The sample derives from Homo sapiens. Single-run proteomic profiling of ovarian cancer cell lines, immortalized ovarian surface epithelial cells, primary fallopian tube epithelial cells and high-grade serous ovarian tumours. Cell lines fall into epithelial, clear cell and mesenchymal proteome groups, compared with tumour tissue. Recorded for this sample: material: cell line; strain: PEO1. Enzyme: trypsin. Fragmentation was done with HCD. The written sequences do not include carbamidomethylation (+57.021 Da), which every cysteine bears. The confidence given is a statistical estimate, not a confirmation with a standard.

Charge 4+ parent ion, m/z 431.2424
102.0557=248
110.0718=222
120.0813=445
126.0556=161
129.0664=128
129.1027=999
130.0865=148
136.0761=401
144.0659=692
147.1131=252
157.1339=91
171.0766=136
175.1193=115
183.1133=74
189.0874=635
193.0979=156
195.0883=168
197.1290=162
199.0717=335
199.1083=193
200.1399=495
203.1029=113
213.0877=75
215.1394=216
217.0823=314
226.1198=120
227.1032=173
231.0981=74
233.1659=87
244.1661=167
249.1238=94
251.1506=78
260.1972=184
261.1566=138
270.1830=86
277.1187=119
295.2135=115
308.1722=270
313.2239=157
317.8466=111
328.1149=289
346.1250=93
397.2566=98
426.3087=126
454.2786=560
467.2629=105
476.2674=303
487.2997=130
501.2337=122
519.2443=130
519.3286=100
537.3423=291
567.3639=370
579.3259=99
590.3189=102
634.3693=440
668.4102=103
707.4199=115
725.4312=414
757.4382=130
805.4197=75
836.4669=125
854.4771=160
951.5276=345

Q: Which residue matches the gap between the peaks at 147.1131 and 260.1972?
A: The spacing of 113.0841 matches leucine or isoleucine (L/I), whose residue mass is 113.0841.

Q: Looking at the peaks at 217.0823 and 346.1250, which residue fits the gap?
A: Observed 129.0427, residue mass 129.0426, matched to glutamate (E).

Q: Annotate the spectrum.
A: [(129.1027, "y1-H2O"), (189.0874, "a2"), (454.2786, "y4"), (725.4312, "y7"), (567.3639, "y5"), (951.5276, "y9"), (199.0717, "b2-H2O"), (217.0823, "b2"), (476.2674, "y9²⁺"), (328.1149, "b3-H2O"), (308.1722, "internal-LGH"), (147.1131, "y1"), (102.0557, "immonium E"), (110.0718, "immonium H"), (260.1972, "y2"), (854.4771, "y8"), (313.2239, "internal-LAK"), (130.0865, "y1-NH3"), (426.3087, "internal-LAKL"), (836.4669, "y8-H2O"), (707.4199, "y7-H2O"), (317.8466, "y9³⁺"), (467.2629, "y9-H2O²⁺"), (668.4102, "y6"), (397.2566, "y3"), (346.1250, "b3")]

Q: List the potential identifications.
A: DTELAKLPEGTLGHIK
Assignment confidence: 0.99
Alternative assignments: none found